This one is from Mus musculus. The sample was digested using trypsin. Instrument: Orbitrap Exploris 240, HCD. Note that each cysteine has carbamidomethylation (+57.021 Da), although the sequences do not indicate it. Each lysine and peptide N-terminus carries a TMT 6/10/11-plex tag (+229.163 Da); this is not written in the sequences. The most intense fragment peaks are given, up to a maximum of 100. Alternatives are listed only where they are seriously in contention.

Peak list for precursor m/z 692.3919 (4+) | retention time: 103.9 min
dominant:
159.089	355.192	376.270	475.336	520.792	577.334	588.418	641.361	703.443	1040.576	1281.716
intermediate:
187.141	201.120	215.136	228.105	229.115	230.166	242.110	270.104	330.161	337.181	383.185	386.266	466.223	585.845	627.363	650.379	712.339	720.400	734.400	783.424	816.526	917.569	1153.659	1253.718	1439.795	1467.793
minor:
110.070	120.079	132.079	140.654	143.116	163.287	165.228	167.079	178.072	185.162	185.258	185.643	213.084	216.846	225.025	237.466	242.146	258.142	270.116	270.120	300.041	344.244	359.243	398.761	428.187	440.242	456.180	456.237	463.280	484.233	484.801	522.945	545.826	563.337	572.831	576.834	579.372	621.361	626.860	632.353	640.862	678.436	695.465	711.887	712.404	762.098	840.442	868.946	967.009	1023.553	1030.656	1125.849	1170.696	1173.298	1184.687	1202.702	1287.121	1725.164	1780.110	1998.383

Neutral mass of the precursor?
First m/z − 1.00728, then × 4: 2765.538 Da.

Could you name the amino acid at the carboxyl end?
It is lysine (K).

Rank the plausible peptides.
RPLVTEDIQWPN[+0.9840]GITLDLVK (confidence 98%)

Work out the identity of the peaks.
159.089 imm W
187.141 internal IT-CO
201.120 internal VT
213.084 internal PN[+0.9840]
215.136 internal IT
229.115 internal DI
230.166 tag ion
242.146 internal IQ
270.104 internal PN[+0.9840]G
330.161 internal VTE
359.243 y1-NH3+
376.270 y1+
383.185 internal PN[+0.9840]GI
386.266 b1+
398.761 b5++
456.180 internal WPN[+0.9840]G
463.280 b6++
475.336 y2+
484.233 internal PN[+0.9840]GIT
520.792 b7++
577.334 b8++
579.372 b3-NH3+
588.418 y3+
632.353 b9-H2O++
641.361 b9++
650.379 y10++
678.436 b4-NH3+
695.465 b4+
703.443 y4+
734.400 b10++
816.526 y5+
840.442 b12++
868.946 b13++
917.569 y6+
967.009 b15-H2O++
1023.553 b7-NH3+
1030.656 y7+
1040.576 b7+
1153.659 b8+
1184.687 y9-H2O+
1202.702 y9+
1253.718 a9+
1281.716 b9+
1439.795 a10+
1467.793 b10+

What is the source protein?
Very low-density lipoprotein receptor (Vldlr, P98156), residues 592 to 611.

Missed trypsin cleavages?
None were missed.

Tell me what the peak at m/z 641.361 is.
At m/z 641.361 the ion is b9++, which denotes the first 9 residues (RPLVTEDIQ), charge 2+.

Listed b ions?
b1, b4, b5, b6, b7, b8, b9, b10, b12 and b13.